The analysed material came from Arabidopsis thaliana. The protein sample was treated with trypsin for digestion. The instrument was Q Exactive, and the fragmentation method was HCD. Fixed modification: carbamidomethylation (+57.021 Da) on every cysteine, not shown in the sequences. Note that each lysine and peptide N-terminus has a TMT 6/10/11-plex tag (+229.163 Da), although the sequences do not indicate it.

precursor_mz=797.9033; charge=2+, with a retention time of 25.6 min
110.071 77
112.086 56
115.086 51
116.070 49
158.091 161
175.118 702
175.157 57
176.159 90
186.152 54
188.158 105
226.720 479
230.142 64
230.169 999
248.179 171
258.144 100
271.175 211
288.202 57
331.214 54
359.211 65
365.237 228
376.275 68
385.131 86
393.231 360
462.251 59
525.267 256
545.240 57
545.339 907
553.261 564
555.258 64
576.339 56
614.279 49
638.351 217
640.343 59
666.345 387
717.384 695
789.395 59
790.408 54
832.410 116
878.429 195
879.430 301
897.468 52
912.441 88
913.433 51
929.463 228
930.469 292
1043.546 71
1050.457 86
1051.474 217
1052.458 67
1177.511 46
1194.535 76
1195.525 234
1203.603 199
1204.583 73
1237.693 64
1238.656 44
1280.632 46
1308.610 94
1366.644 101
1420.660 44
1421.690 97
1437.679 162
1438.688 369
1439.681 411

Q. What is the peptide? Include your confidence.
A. YCLPN[+0.9840]GDSGIIR
Posterior probability: 0.99
Competing matches: none close

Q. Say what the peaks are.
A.
mz,ion
230.169,tag ion
545.339,y5
175.118,y1
717.384,y7
553.261,b2
666.345,b3
393.231,b1
525.267,a2
365.237,a1
929.463,y9
638.351,a3
271.175,y2-NH3
878.429,b5
158.091,y1-NH3
832.410,y8
258.144,int SGI
912.441,y9-NH3
1050.457,b7
385.131,int PN[+0.9840]GD
1194.535,b9
789.395,precursor-NH3++
288.202,y2
112.086,immonium R-NH3
913.433,y9-NH3 isotope
1177.511,b9-NH3

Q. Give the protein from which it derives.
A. Coatomer subunit alpha-1 (At1g62020, Q94A40), residues 553 to 564; it is shared, with other genes numbering 5.

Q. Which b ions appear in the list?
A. b1, b2, b3, b5, b7 and b9.

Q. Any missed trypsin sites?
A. Missed cleavages: none.